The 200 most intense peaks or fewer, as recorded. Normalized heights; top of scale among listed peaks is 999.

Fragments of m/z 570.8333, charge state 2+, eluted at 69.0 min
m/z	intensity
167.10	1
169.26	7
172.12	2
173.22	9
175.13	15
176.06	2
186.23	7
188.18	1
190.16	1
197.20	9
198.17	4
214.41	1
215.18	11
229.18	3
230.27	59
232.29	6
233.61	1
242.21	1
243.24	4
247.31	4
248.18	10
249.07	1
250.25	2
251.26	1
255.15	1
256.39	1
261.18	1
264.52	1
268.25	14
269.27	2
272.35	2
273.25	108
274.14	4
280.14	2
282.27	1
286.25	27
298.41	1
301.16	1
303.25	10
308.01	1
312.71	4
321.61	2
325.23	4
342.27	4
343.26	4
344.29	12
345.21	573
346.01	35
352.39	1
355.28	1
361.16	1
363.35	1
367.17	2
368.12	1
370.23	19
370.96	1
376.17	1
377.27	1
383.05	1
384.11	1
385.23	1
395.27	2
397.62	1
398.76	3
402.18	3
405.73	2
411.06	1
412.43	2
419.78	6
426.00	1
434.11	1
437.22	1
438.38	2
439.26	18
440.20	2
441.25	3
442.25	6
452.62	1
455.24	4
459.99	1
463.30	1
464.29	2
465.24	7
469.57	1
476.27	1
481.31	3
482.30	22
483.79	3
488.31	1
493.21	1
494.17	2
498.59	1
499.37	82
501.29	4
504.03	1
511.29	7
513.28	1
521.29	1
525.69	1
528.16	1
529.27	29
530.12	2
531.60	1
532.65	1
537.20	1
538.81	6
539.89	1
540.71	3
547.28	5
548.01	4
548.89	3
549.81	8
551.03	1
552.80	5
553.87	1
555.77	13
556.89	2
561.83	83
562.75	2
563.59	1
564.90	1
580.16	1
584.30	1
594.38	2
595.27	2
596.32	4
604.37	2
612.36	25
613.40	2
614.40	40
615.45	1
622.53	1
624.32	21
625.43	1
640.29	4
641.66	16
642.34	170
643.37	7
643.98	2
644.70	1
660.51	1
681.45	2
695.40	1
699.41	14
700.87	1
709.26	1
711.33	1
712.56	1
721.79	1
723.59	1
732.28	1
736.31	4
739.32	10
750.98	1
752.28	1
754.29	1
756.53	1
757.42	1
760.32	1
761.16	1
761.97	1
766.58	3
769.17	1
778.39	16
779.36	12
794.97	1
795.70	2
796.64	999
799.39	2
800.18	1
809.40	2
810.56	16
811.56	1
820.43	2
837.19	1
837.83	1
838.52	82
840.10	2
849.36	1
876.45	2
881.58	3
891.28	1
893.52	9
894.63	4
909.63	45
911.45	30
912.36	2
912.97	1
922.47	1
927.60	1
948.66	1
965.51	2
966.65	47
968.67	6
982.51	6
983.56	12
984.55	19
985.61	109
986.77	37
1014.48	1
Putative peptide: (+229.16)-DPSLPVAGR
Confidence: very high
Mods: a TMT 6/10/11-plex tag on the N-terminus | Bonds covered: 6 of 8 | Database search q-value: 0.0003 | From protein: Beta-alanine synthase (PAPYR_7641, A0ABQ8UCJ0) | Species: Paratrimastix pyriformis
Assigned peaks: y3-NH3 = 286.25, b1 = 345.21, y5-NH3 = 482.30, y5 = 499.37, b3 = 529.27, b3 isotope = 530.12, parent-H2O 2+ = 561.83, y6 = 612.36, y6 isotope = 613.40, a4 = 614.40, b4-H2O = 624.32, b4-H2O isotope = 625.43, b4 = 642.34, b4 isotope = 643.37, y8 = 796.64, b6 = 838.52, b7 = 909.63, b8 = 966.65

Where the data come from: Species of origin: Paratrimastix pyriformis. Experimental condition: material: cells; tmt channels: differential centrifugation subcellular fractions (LOPIT). Digestion enzyme: trypsin. Fragmentation: CID; instrument: Orbitrap Fusion. Fragment m/z values are accurate only to about 0.5.